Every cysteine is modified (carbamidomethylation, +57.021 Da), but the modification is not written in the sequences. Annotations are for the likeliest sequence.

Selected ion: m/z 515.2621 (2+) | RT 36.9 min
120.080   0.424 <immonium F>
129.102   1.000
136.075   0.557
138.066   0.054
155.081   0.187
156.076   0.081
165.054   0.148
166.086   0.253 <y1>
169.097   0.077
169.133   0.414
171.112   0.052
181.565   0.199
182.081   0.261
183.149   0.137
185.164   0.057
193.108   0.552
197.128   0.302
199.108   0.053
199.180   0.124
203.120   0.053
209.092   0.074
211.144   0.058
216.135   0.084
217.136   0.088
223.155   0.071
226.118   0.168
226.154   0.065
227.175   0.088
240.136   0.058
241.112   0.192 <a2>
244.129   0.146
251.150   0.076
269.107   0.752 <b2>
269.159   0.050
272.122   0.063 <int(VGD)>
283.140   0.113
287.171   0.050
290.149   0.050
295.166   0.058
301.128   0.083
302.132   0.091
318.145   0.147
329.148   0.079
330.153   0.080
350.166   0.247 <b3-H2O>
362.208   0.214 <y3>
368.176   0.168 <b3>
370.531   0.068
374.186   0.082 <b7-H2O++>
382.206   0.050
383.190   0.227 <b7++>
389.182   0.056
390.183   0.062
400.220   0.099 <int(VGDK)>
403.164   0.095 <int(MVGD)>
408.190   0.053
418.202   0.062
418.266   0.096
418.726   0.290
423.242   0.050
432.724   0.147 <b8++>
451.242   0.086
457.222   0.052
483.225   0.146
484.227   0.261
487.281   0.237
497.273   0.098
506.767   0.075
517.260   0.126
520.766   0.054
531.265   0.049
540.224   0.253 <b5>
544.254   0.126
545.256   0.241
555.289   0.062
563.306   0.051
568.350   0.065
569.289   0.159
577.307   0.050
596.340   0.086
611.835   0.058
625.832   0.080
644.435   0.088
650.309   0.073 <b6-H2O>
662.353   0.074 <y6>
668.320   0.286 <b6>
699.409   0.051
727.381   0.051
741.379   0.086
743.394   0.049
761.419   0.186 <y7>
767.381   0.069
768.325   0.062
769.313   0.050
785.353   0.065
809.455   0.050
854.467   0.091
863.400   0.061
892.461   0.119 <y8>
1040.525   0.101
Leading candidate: HMVGDKPVF
Probability: 99%
Bond coverage: 7 of 8
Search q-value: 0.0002
Protein: Serine--tRNA ligase, mitochondrial (SARS2, Q9NP81)
Taxon: Homo sapiens
Observed mass: 1028.510 Da

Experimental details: The origin of the sample is Homo sapiens. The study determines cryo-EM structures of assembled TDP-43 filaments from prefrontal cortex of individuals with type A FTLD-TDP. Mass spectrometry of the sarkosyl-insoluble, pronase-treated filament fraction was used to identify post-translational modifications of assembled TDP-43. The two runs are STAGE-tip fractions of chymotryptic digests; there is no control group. Enzyme: chymotrypsin. The instrument in this experiment was Orbitrap Eclipse; ions were fragmented by HCD.